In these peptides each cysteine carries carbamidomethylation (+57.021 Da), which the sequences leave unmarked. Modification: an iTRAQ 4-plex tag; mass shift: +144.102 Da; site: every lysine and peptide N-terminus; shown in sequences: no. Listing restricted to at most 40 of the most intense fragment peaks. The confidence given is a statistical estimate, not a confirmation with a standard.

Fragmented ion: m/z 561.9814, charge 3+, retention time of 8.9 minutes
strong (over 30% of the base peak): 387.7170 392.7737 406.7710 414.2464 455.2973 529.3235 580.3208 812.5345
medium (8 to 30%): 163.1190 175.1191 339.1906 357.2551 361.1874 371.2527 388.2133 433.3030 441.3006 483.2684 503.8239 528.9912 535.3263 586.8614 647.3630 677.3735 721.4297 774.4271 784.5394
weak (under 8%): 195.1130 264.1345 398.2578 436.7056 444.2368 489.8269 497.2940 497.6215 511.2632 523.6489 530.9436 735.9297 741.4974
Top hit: RKPAAPPPS[+79.9663]PAAR
P(correct): 0.99
Mass error: -0.1 ppm
Explained intensity: 76%
Protein: Centrosomal protein of 170 kDa protein B (CEP170B, Q9Y4F5)
Protein positions: 1080-1092
Organism: Homo sapiens
Neutral mass: 1682.922 Da
Order taken from the database: R1-A4, P8-S9, P10-A12
Assignments: 175.1191 -> y1; 195.1130 -> internal-PP; 339.1906 -> y7-98^2; 371.2527 -> b4^2; 387.7170 -> y8-98^2; 388.2133 -> y8-98^2+i; 398.2578 -> b5-17^2; 406.7710 -> b5^2; 414.2464 -> y4; 436.7056 -> y8^2; 441.3006 -> internal-KPA; 455.2973 -> b6^2; 483.2684 -> y5-98; 503.8239 -> b7^2; 529.3235 -> p-98^3; 580.3208 -> y6-98; 586.8614 -> b9-98^2; 677.3735 -> y7-98; 741.4974 -> b4; 774.4271 -> y8-98; 784.5394 -> a5; 812.5345 -> b5

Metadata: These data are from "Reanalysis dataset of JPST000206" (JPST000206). Organism of origin: Homo sapiens. Conditions of this sample: strain: HCT116; material: cells; extract: IMAC phosphopeptide enrichment; itraq mix: metastatic clone (116, 117) and non-metastatic parent clone (114, 115). Proteins were subjected to digestion with trypsin. These spectra were measured on LTQ Orbitrap Velos.